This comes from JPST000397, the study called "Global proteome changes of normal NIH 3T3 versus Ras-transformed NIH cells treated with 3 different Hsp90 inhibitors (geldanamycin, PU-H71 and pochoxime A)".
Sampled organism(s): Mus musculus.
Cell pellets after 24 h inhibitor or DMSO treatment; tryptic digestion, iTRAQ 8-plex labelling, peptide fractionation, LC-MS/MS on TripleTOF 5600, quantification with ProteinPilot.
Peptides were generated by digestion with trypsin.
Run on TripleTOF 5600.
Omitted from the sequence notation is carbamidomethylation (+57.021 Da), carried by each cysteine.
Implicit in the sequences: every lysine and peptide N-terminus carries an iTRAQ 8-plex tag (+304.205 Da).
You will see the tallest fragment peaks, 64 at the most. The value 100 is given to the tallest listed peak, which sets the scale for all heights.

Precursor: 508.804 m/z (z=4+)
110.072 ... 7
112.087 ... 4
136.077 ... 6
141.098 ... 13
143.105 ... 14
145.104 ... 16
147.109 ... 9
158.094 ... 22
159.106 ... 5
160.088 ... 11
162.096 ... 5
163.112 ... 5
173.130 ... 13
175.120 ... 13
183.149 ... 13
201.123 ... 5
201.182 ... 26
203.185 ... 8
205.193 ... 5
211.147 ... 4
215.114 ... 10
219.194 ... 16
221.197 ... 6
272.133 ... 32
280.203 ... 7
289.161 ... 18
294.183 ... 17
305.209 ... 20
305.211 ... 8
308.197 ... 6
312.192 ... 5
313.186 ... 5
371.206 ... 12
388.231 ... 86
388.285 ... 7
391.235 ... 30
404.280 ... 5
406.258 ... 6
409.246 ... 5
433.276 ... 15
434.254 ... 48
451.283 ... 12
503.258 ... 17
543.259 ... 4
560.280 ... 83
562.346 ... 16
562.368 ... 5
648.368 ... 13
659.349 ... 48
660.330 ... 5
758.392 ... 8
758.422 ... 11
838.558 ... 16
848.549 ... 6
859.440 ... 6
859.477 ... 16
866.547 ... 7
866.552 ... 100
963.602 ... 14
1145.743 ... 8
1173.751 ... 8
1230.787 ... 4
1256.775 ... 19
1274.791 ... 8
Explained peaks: 175.120: y1; 289.161: y3; 388.231: y4; 503.258: y5; 560.280: y6; 659.349: y7; 758.422: y8; 859.477: y9; 434.254: b1; 866.552: b2; 963.602: b3; 1173.751: b5; 1274.791: b6; 158.094: y1-NH3; 215.114: y2-NH3; 272.133: y3-NH3; 371.206: y4-NH3; 543.259: y6-NH3; 848.549: b2-H2O; 1256.775: b6-H2O; 406.258: a1; 838.558: a2; 173.130: int TV-CO; 183.149: int PI-CO; 201.123: int TV; 211.147: int PI; 294.183: int PIT-H2O; 308.197: int PPI; 312.192: int PIT; 409.246: int PPIT; 112.087: R-NH3 immonium; 305.211: intact tag
Best match: EKPPITVVGDVGGR
Confidence: very high
Modifications: only the fixed ones
Monoisotopic mass: 2031.1938 Da
Explained intensity: 68%
Bonds covered: 11 of 13
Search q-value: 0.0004
Neutral mass: 2031.187 Da
Residues the ladder does not order: P4-I5